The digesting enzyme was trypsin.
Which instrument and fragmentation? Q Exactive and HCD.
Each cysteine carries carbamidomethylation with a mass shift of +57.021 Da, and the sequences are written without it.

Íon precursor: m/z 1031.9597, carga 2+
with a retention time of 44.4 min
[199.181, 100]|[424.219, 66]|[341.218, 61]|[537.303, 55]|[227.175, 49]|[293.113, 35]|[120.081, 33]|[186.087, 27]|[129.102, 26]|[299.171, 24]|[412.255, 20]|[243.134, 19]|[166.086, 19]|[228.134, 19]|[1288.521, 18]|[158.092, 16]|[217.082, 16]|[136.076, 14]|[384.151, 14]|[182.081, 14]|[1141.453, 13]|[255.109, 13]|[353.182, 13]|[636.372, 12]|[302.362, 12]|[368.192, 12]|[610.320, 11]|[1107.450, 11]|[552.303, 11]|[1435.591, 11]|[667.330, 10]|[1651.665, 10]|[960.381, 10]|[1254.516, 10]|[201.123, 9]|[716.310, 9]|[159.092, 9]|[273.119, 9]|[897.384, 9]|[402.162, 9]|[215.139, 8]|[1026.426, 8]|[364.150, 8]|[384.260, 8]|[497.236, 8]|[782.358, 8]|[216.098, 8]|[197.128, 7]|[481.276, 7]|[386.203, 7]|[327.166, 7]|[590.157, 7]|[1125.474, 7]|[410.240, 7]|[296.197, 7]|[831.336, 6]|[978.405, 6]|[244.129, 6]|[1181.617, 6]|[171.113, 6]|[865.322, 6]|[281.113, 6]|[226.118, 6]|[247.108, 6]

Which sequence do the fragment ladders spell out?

The neutral mass is 2061.905 Da for the 2+ precursor at m/z 1031.9597.

y series, reading in from the C-terminus, initial value water plus a proton (19.018):
y1 182.081: +163.063 = Y
y(n) 552.303: +370.222 = a gap of unknown composition
y(n) 667.330: +115.027 = D
y(n) 782.358: +115.028 = D
y(n) 897.384: +115.026 = D
y(n) 1026.426: +129.042 = E
y(n) 1141.453: +115.027 = D
y(n) 1288.521: +147.068 = F
y(n) 1435.591: +147.070 = F
y(n) 1651.665: +216.074 = a gap, perhaps D + T, or E + S
Subtracting the last y ion from MH+: 411.25 = a gap of unknown composition

b series, N-terminal residue first, counted from a proton (1.007):
b2 227.175: +226.168 = a gap consistent with L/I + L/I
b3 341.218: +114.043 = N
b4 412.255: +71.037 = A

Partial sequence: [226.168]NA[216.074]FFDEDDD[370.222]Y.

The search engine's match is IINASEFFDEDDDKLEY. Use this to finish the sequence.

226.168 = II (calculated 226.168)
216.074 = SE (calculated 216.075)
370.222 = KLE (calculated 370.222)
Whole peptide: calculated 2061.905 Da, measured 2061.905.

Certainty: very strong, 99%
Ions assigned:
- Imm-F, 120.081
- Imm-Y, 136.076
- internal-NA-CO, 158.092
- y1, 182.081
- internal-NA, 186.087
- a2, 199.181
- internal-LE-CO, 215.139
- internal-SE, 217.082
- b2, 227.175
- internal-IN, 228.134
- internal-LE, 243.134
- internal-DK, 244.129
- internal-NAS-H2O, 255.109
- internal-NAS, 273.119
- y2-H2O, 293.113
- internal-INA, 299.171
- b3, 341.218
- internal-SEF, 364.150
- a4, 384.260
- internal-INAS, 386.203
- internal-NASE, 402.162
- b4, 412.255
- b5-H2O, 481.276
- y4, 552.303
- b6-H2O, 610.320
- y5, 667.330
- y6, 782.358
- y7, 897.384
- y8, 1026.426
- y9, 1141.453
- y10, 1288.521
- y11, 1435.591
- y13, 1651.665